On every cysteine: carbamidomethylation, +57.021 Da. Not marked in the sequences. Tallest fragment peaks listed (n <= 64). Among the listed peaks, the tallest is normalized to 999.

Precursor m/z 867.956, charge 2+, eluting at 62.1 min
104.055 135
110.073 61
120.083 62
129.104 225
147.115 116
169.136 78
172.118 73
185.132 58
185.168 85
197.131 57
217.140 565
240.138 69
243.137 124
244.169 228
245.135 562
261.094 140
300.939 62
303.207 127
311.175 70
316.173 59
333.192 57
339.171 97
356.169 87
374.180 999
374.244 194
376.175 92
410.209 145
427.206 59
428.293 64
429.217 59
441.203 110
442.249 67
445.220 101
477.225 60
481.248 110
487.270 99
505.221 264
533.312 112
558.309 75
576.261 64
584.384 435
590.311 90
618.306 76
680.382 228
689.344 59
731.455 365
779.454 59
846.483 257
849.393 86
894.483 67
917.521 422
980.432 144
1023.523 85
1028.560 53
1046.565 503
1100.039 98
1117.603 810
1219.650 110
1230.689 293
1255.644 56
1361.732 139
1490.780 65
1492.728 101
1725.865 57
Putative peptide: MLEMLAEADFPIAGVK (confidence 99%)
Formula: C78H127N17O23S2
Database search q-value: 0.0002
Protein: Aspartate-semialdehyde dehydrogenase (asd, A0AAW9JXM8)
Protein's organism: Carnobacterium maltaromaticum
Neutral mass: 1733.897 Da
Stretches of unproven order: M1-L2, P11-I12, G14-V15
Identified fragments:
- imm(M), 104.055
- imm(F), 120.083
- y1-18, 129.104
- y1, 147.115
- internal-LA, 185.132
- a2, 217.140
- internal-LE, 243.137
- b2, 245.135
- internal-EM, 261.094
- y3, 303.207
- internal-MLA, 316.173
- b3-18, 356.169
- b3, 374.180
- y4, 374.244
- internal-EMLA, 445.220
- a4, 477.225
- b4, 505.221
- y6, 584.384
- a5, 590.311
- b5, 618.306
- b6, 689.344
- y7, 731.455
- y8, 846.483
- y9, 917.521
- y10-18, 1028.560
- y10, 1046.565
- y11, 1117.603
- y12, 1230.689
- y13, 1361.732
- y14, 1490.780

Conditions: Recorded for this sample: material: bacterial cells; medium: meat simulation medium; time: exponential growth phase. The protease here was trypsin. Which instrument and fragmentation? Q Exactive HF-X and HCD.